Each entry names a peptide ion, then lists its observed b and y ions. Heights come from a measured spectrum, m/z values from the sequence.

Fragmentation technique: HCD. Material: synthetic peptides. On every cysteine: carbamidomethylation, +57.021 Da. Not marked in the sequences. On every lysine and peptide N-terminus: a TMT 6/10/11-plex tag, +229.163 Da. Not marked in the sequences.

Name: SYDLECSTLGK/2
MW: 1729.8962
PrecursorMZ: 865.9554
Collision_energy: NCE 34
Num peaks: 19
317.2022 25 b1
376.2757 33 y1
433.2972 46 y2
480.2656 14 b2
546.3813 19 y3
595.2925 100 b3
647.4290 15 y4
708.3766 15 b4
734.4610 21 y5
837.4192 29 b5
894.4916 27 y6
997.4498 12 b6
1023.5342 12 y7
1084.4818 6 b7
1136.6183 25 y8
1185.5295 11 b8
1251.6453 7 y9
1298.6135 6 b9
1414.7085 4 y10

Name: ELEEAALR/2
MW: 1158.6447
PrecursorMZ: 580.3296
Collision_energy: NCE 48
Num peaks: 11
175.1190 100 y1
288.2030 10 y2
359.2128 50 b1
430.2773 31 y4
472.2969 26 b2
559.3198 14 y5
601.3395 48 b3
688.3624 4 y6
730.3821 64 b4
801.4192 36 b5
872.4563 5 b6

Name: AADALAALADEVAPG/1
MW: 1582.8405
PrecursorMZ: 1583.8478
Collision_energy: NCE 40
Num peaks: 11
173.0921 2 y2
301.2073 17 b1
372.2444 12 b2
487.2714 100 b3
558.3085 61 b4
671.3926 50 b5
742.4297 44 b6
813.4668 25 b7
926.5508 6 b8
997.5880 2 b9
1112.6149 4 b10

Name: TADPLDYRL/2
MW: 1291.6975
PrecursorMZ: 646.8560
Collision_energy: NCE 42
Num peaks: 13
132.1019 1 y1
288.2030 5 y2
331.2179 17 b1
340.1923 2 y5++
402.2550 14 b2
446.2322 2 y7++
451.2664 81 y3
517.2819 100 b3
566.2933 2 y4
614.3347 8 b4
727.4188 4 b5
776.4301 31 y6
842.4457 19 b6

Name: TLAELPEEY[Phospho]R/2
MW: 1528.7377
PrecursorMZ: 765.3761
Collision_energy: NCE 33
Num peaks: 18
175.1190 31 y1
331.2179 49 b1
418.1486 69 y2
444.3019 40 b2
515.3391 32 b3
547.1912 27 y3
644.3817 90 b4
676.2338 2 y4
757.4657 100 b5
773.2866 71 y5
854.5185 3 b6
886.3706 31 y6
983.5611 18 b7
1015.4132 10 y7
1086.4503 25 y8
1112.6036 21 b8
1199.5344 21 y9
1355.6333 6 b9

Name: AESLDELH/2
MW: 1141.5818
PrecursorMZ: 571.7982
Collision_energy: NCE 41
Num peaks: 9
156.0768 83 y1
269.1608 8 y2
301.2073 10 b1
430.2499 17 b2
517.2819 25 b3
630.3660 13 b4
745.3929 100 b5
874.4355 30 b6
987.5196 2 b7